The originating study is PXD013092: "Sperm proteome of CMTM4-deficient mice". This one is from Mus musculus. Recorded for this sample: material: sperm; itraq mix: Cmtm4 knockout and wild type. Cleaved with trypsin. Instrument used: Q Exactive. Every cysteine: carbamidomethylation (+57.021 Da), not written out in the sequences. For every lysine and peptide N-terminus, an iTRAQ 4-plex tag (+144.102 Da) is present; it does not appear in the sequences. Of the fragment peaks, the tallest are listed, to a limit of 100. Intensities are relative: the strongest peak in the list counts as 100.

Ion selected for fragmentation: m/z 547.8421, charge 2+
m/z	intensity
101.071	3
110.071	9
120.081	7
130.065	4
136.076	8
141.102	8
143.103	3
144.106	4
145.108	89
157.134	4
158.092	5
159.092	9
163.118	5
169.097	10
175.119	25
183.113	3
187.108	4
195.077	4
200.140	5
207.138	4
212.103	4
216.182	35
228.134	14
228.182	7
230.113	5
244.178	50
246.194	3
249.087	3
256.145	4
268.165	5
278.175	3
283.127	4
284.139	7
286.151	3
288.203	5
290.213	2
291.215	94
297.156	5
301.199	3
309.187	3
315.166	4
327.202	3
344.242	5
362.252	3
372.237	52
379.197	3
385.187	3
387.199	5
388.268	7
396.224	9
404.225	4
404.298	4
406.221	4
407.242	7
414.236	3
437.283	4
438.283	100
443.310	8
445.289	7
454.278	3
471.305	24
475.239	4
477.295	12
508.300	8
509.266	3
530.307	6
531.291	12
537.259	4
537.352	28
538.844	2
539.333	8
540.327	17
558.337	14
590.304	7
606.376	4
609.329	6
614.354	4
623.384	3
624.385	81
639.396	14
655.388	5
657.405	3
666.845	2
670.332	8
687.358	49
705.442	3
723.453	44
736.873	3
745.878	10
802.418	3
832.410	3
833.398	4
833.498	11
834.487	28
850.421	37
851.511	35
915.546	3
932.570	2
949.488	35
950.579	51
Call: VQVSVFK (0.99)
Modifications: only the fixed ones
Molecular formula: C46[13C]6H87N11[15N]2O12
Share of listed intensity explained: 62%
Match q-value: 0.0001
Source protein: Argininosuccinate synthase (Ass1, P16460)
Position in protein: 349-355
Protein's organism: Mus musculus
Neutral mass: 1093.670 Da
Order not fixed by the main ion series: none
Fragment matches: imm(Q) 101.071, imm(F) 120.081, cleaved tag 145.108, internal VS-H2O 169.097, internal VS 187.108, internal QV-CO 200.140, a1 216.182, internal QV 228.134, b1 244.178, y1 291.215, internal QVS-H2O 297.156, internal QVS 315.166, a2 344.242, b2 372.237, internal QVSV 414.236, y2 438.283, a3 443.310, b3-NH3 454.278, b3 471.305, y3 537.352, p-H2O 2+ 538.844, p-NH3 2+ 539.333, b4-H2O 540.327, b4 558.337, y4-H2O 606.376, y4 624.385, b5-H2O 639.396, b5 657.405, y5-H2O 705.442, y5 723.453, y6-H2O 833.498, y6-NH3 834.487, y6 851.511